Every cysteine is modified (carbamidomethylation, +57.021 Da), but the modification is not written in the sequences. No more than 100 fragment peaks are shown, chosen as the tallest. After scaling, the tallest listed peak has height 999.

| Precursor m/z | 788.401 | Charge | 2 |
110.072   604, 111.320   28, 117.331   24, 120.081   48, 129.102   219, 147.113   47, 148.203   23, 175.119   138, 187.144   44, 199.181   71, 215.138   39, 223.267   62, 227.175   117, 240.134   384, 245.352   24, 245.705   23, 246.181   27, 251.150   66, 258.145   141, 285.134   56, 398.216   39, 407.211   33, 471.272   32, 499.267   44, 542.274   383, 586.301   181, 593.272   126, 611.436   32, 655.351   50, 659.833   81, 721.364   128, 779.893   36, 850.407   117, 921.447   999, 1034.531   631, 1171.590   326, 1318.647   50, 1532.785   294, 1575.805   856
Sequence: [+43.0058]-TIFHIAEKGETMR [fairly confident, 90%]
PTMs: carbamylation on the N-terminus
Theoretical neutral mass: 1574.7875 Da
Share of listed intensity explained: 83%
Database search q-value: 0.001
Organism: Nitrososphaera viennensis
Precursor neutral mass: 1574.787 Da
Fragment assignments: 921.45 = y8, 1575.81 = parent, 1034.53 = y9, 110.07 = Imm-H, 240.13 = b2-H2O, 542.27 = b4, 1171.59 = y10, 586.30 = y10²⁺, 258.15 = b2, 175.12 = y1, 721.36 = y6, 593.27 = y5, 850.41 = y7, 659.83 = y11²⁺, 251.15 = HI internal, 285.13 = FH internal, 1318.65 = y11, 655.35 = b5, 120.08 = Imm-F, 398.22 = IFH internal, 779.89 = parent-NH3²⁺, 407.21 = y3

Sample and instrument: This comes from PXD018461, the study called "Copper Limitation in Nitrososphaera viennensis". Species sampled: Nitrososphaera viennensis EN76. Conditions of this sample: strain: EN76; material: cells; treatment: copper limitation (TETA chelator); time: 13 days; extract: TRIzol protein extract. Protein cleavage by trypsin. Note that the instrument was Q Exactive Plus. These are deconvoluted peaks, so an ion of higher charge, the precursor included, can appear at its 1+ m/z.